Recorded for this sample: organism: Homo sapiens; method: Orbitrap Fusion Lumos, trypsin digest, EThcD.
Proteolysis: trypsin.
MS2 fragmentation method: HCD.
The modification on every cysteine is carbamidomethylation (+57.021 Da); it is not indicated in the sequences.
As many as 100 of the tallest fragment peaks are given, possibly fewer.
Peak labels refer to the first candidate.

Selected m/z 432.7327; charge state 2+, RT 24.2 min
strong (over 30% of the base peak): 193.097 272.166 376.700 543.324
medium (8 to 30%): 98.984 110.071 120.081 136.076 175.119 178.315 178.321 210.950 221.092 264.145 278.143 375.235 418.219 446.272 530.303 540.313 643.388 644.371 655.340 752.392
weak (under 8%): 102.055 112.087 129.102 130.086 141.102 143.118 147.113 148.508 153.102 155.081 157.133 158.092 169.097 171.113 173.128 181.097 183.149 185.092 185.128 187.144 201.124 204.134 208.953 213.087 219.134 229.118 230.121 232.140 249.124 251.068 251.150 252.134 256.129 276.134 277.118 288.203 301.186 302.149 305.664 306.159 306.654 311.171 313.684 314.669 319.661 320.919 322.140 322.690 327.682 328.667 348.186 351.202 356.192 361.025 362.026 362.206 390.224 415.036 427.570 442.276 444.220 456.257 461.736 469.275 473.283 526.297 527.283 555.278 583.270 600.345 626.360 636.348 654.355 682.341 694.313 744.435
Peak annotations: y1 +R 175.119; y2 +I 288.203; y3 +S 375.235; y4 +A 446.272; y5 +P 543.324; y5++ 272.166; y6 +T 644.371; y6++ 322.690; b2 +GY 221.092; b3 +T 322.140; y1-NH3 158.092; y5-NH3 526.297; y6-H2O 626.360; y6-H2O++ 313.684; a2 193.097; int PA-CO 141.102; int PA 169.097; int SI-CO 173.128; int SI 201.124; int PAS 256.129; immonium R-NH3 112.087; immonium Y 136.076
Hits:
#1 GYTPASIR [0.99]
PTMs: none; Calculated monoisotopic mass: 863.4501 Da; Mass error: +0.8 ppm; Bond coverage: 6 of 7; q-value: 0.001; Neutral mass: 863.451 Da